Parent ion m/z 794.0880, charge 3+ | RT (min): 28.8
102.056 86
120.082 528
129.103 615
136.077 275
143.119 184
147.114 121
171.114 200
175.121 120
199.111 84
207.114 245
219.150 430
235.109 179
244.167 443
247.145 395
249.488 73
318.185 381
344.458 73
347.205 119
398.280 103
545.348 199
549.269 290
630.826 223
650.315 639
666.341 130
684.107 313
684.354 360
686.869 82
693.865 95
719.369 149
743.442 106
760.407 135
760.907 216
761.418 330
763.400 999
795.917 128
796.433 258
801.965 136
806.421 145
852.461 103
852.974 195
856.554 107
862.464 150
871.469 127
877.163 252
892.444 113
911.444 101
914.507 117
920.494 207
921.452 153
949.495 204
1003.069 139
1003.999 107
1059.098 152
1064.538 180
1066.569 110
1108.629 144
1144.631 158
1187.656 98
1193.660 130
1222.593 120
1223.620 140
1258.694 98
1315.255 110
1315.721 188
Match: GLKVFPTLTGGSGTDSVLTSDTAR
Reliability: firm
Modifications: none
Precursor error: +5.9 ppm
Protein: Glycoside hydrolase superfamily (DEACI_0245, A0A8S0W691)
Position in protein: 433-456
Precursor neutral mass: 2379.242 Da
Identified fragments:
| m/z | ion |
|---|---|
| 120.082 | imm(F) |
| 143.119 | a2 |
| 171.114 | b2 |
| 175.121 | y1 |
| 347.205 | y3 |
| 398.280 | b4 |
| 545.348 | b5 |
| 549.269 | y5 |
| 650.315 | y6 |
| 743.442 | b7 |
| 763.400 | y7 |
| 862.464 | y8 |
| 949.495 | y9 |
| 1064.538 | y10 |
| 1222.593 | y12 |

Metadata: The biological material was derived from Acididesulfobacillus acetoxydans. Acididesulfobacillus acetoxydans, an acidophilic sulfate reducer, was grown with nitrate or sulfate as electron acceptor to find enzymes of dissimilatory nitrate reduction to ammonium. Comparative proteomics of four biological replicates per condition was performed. Sample conditions: strain: DSM 29876; material: cells; medium: anoxic basal medium with glycerol and yeast extract; time: mid-exponential phase; treatment: sulfate as electron acceptor (20 mM sulfate). For digestion, trypsin was used. Fragmentation by HCD; spectra measured on Orbitrap Exploris 480.